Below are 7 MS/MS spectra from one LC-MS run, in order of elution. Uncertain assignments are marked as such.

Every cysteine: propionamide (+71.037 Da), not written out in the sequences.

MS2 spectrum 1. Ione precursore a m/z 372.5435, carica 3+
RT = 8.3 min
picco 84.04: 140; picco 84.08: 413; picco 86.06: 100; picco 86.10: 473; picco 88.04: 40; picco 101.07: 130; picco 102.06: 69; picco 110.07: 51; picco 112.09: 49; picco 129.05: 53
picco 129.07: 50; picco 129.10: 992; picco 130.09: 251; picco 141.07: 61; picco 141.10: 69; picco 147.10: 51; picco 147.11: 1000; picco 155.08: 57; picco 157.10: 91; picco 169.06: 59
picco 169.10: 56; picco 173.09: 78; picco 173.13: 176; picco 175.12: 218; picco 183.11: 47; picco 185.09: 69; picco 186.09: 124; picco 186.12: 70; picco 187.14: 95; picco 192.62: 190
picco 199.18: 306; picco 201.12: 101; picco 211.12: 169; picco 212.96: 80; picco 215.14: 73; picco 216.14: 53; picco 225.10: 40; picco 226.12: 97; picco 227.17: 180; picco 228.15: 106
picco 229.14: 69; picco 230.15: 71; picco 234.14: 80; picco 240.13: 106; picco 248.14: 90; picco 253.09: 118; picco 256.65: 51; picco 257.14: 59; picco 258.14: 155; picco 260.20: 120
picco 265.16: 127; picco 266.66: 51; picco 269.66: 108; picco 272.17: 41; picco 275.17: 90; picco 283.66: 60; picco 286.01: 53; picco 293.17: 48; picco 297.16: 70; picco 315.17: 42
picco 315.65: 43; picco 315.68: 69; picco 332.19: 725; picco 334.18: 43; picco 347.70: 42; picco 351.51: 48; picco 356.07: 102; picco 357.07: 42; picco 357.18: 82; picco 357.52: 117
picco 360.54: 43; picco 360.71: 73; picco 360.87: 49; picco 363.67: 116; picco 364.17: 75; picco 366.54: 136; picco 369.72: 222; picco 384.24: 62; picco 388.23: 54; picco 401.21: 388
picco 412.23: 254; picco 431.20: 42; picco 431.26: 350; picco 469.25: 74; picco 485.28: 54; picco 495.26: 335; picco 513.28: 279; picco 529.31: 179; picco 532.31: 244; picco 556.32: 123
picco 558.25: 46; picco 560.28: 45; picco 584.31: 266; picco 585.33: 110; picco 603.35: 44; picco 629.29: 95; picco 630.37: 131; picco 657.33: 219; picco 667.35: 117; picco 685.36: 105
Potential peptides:
- ARP[Oxidation]ATATVGQK [medium, 75%]
Observed mass: 1114.609 Da
Peaks accounted for: 147.11 = y1, 129.10 = y1-18, 332.19 = y3, 84.08 = imm(K-17), 431.26 = y4, 495.26 = b5-18, 513.28 = b5, 584.31 = b6, 412.23 = b4, 130.09 = y1-17, 532.31 = y5, 211.12 = b2-17, 258.14 = y2-17, 84.04 = imm(Q-17), 366.54 = prec-18^3+, 101.07 = imm(Q), 556.32 = a6, 667.35 = b7-18, 228.15 = b2, 685.36 = b7, 275.17 = y2, 248.14 = b5-18^2+, 384.24 = a4, 283.66 = b6-18^2+, 257.14 = b5^2+, 485.28 = a5, 216.14 = y4^2+, 266.66 = y5^2+, 112.09 = imm(R-17), 293.17 = y6-18^2+, 603.35 = y6, 334.18 = b7-18^2+, 315.17 = y3-17

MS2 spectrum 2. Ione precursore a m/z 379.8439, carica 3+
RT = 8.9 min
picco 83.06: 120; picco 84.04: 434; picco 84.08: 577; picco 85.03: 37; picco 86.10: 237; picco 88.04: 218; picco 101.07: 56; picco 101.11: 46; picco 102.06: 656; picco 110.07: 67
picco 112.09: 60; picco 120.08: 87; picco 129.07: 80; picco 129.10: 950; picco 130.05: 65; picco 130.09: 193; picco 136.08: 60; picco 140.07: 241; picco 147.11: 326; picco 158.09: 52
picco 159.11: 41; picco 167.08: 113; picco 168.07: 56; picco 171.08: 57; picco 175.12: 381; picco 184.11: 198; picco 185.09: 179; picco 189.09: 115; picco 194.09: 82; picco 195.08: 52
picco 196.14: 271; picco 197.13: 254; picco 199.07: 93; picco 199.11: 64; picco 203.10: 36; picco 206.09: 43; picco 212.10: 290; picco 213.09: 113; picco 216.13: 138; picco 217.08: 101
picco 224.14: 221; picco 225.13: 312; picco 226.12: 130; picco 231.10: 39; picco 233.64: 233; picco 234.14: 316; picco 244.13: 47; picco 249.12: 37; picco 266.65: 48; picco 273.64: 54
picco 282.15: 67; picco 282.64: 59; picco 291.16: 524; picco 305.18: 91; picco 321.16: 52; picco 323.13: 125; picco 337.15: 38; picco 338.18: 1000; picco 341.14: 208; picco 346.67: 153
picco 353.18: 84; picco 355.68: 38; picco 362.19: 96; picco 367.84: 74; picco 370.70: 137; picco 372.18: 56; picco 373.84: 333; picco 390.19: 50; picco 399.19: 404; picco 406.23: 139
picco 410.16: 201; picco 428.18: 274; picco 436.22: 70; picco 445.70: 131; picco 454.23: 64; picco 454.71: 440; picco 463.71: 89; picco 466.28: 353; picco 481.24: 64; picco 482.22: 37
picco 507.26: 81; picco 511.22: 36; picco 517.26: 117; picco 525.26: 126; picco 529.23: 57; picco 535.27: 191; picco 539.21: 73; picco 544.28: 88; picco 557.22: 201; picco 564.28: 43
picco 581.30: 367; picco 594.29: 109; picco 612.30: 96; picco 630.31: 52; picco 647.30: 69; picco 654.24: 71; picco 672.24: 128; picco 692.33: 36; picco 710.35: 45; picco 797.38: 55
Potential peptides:
- QT[Dehydrated]ESEDKYR [fairly high, 85%]
- QTE[Dehydrated]SEDKYR [very low, 5%]
Chemical formula: C47H72N14O19
Precursor mass error: +0.0 ppm
Observed mass: 1136.510 Da
Peaks accounted for, assuming the first: 338.18 = y2, 102.06 = imm(E), 84.08 = imm(K-17), 291.16 = y4^2+, 454.71 = y7-18^2+, 84.04 = imm(E-18), 399.19 = y6^2+, 175.12 = y1, 581.30 = y4, 466.28 = y3, 373.84 = prec-18^3+, 225.13 = y3-17^2+, 212.10 = b2, 428.18 = b4, 233.64 = y3^2+, 88.04 = imm(D), 341.14 = b3, 410.16 = b4-18, 557.22 = b5, 184.11 = a2, 185.09 = int. T[Dehydrated]E-28, 346.67 = y5-18^2+, 216.13 = int. DK-28, 672.24 = b6, 323.13 = b3-18, 189.09 = int. ES-28, 213.09 = int. T[Dehydrated]E, 217.08 = int. ES, 199.07 = int. ES-18, 463.71 = y7^2+, 194.09 = b2-18, 539.21 = b5-18, 654.24 = b6-18, 282.15 = y4-18^2+, 112.09 = imm(R-17), 136.08 = imm(Y), 282.64 = y4-17^2+, 529.23 = a5, 101.07 = a1, 797.38 = y6, 195.08 = b2-17, 321.16 = y2-17, 158.09 = y1-17, 390.19 = y6-18^2+, 244.13 = int. DK, 101.11 = imm(K), 710.35 = y5, 564.28 = y4-17, 355.68 = y5^2+, 692.33 = y5-18

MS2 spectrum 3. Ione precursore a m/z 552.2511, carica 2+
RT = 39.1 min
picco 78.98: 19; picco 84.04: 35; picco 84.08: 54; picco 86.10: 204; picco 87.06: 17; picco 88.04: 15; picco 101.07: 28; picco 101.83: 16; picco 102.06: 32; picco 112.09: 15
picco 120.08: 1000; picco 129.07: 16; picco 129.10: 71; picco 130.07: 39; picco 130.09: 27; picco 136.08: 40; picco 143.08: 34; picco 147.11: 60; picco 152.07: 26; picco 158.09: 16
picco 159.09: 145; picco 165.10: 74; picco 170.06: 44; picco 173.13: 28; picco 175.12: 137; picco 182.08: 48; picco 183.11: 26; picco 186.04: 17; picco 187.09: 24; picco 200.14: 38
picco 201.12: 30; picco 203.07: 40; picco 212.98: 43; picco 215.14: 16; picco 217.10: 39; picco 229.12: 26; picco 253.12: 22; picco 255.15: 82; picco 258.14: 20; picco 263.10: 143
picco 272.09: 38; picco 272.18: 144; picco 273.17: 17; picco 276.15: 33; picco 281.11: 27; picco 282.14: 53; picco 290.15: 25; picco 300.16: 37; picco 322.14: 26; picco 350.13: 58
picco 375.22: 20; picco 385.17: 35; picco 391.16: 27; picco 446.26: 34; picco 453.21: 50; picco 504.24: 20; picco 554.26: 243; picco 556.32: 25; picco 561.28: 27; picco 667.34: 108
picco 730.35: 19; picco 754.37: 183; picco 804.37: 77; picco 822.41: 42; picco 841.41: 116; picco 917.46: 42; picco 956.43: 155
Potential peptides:
- FN[Deamidated]SSITYDR [high, 99%]
Chemical formula: C48H70N12O18
Precursor mass error: -4.9 ppm
Observed mass: 1102.488 Da
Peaks accounted for: 120.08 = imm(F), 554.26 = y4, 86.10 = imm(L/I), 754.37 = y6, 956.43 = y8, 263.10 = b2, 175.12 = y1, 841.41 = y7, 667.34 = y5, 350.13 = b3, 453.21 = y3, 136.08 = imm(Y), 203.07 = int. N[Deamidated]S, 201.12 = int. SI, 173.13 = int. SI-28, 183.11 = int. SI-18, 322.14 = a3, 290.15 = y2, 158.09 = y1-17, 215.14 = int. IT, 88.04 = imm(D), 112.09 = imm(R-17)

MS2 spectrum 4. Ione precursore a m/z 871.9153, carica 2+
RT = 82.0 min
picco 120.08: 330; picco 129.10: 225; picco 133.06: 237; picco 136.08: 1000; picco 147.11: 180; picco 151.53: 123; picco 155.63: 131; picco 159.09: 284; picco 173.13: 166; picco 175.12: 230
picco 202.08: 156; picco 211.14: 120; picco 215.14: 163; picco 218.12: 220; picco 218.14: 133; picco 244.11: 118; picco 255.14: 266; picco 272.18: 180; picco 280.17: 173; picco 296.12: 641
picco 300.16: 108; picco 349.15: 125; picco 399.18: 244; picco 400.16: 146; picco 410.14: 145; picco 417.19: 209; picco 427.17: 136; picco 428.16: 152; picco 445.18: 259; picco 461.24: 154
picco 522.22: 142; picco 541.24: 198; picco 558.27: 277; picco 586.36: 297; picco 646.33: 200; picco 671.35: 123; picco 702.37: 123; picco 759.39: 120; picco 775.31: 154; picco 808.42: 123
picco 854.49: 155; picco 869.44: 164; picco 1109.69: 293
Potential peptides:
- SNGWILPTVYQGMYN [high, 99%]
Chemical formula: C80H115N19O23S
Precursor mass error: +1.5 ppm
Observed mass: 1741.816 Da
Peaks accounted for: 136.08 = imm(Y), 296.12 = y2, 159.09 = imm(W), 558.27 = b5, 445.18 = b4, 133.06 = y1, 417.19 = a4, 541.24 = b5-17, 869.44 = b8, 202.08 = b2, 775.31 = y6, 428.16 = b4-17, 410.14 = y3-17, 427.17 = b4-18, 349.15 = int. YQG, 671.35 = b6, 211.14 = int. LP, 244.11 = int. GW

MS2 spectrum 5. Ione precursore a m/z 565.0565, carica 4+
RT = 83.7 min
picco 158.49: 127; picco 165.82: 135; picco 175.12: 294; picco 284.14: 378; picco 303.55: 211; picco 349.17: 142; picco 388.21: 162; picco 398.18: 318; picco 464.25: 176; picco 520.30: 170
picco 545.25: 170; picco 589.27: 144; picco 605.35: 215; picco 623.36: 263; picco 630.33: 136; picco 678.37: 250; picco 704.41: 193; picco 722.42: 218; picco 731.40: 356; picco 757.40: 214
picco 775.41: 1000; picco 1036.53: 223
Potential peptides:
- QPVGVAAVITPWNFPSAMITR picked at isotope +2 [fairly high, 90%]
Chemical formula: C104H163N27O27S
Observed mass: 2256.197 Da (M+2 peak)
Peaks accounted for: 775.41 = y7, 284.14 = int. PW, 398.18 = int. PWN, 175.12 = y1, 623.36 = b7, 678.37 = y6, 1036.53 = y9, 722.42 = b8, 605.35 = b7-18, 757.40 = y7-18, 704.41 = b8-18, 464.25 = b5-17, 520.30 = y4, 388.21 = y7^2+

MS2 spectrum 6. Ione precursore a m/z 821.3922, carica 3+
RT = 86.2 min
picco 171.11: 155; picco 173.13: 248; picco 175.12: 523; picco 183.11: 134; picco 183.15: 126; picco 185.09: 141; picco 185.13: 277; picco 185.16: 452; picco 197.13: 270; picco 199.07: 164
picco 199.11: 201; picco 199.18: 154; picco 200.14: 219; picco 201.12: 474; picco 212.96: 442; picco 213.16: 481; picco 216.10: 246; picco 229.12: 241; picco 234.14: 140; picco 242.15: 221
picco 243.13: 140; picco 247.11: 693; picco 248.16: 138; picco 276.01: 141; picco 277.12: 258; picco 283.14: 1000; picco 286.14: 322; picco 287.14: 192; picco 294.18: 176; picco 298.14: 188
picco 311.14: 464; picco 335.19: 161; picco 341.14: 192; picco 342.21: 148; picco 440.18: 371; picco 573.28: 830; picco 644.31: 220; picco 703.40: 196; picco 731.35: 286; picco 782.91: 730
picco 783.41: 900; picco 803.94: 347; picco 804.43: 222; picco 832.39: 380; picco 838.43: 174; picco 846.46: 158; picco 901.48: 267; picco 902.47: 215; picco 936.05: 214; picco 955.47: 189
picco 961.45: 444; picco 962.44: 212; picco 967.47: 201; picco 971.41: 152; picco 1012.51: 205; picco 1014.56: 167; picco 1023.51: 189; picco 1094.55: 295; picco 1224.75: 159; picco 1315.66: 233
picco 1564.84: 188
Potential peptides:
- DLGLEYYILGESFETSAPWDR picked at isotope +1 [fairly high, 90%]
Chemical formula: C113H161N25O37
Observed mass: 2461.155 Da (M+1 peak)
Peaks accounted for: 573.28 = y4, 175.12 = y1, 201.12 = a2, 961.45 = y8, 832.39 = y7, 286.14 = b3, 731.35 = y6, 229.12 = b2, 644.31 = y5, 967.47 = b8, 287.14 = y4^2+

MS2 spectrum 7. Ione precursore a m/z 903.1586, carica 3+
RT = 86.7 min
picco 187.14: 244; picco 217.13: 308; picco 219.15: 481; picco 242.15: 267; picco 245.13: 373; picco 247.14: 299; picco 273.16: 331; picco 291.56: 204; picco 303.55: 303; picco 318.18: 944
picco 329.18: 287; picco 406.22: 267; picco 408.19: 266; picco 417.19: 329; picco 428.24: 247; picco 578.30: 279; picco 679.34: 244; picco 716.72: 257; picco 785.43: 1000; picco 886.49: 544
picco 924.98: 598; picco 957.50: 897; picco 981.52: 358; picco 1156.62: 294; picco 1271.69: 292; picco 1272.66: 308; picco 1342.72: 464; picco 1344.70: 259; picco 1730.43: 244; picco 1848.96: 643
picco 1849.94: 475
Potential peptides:
- GIFVQSLIPFYVATNVATPGSFLHK picked at isotope +1 [fairly high, 85%]
Chemical formula: C130H196N30O33
Observed mass: 2706.454 Da (M+1 peak)
Peaks accounted for: 785.43 = y7, 318.18 = b3, 957.50 = y9, 1848.96 = y17, 924.98 = y17^2+, 886.49 = y8, 219.15 = int. FV-28, 1342.72 = y13, 245.13 = int. PF, 981.52 = y18^2+, 217.13 = int. PF-28, 247.14 = int. FV, 1271.69 = y12, 329.18 = int. QSL, 408.19 = int. PFY

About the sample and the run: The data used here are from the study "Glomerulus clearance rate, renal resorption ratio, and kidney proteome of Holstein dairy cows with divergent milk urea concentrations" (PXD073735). Source species: Bos taurus. The sample: strain: German Holstein; material: kidney cortex and medulla; medium: total mixed ration, 15% crude protein. Protein cleavage by trypsin. Run on Q Exactive HF.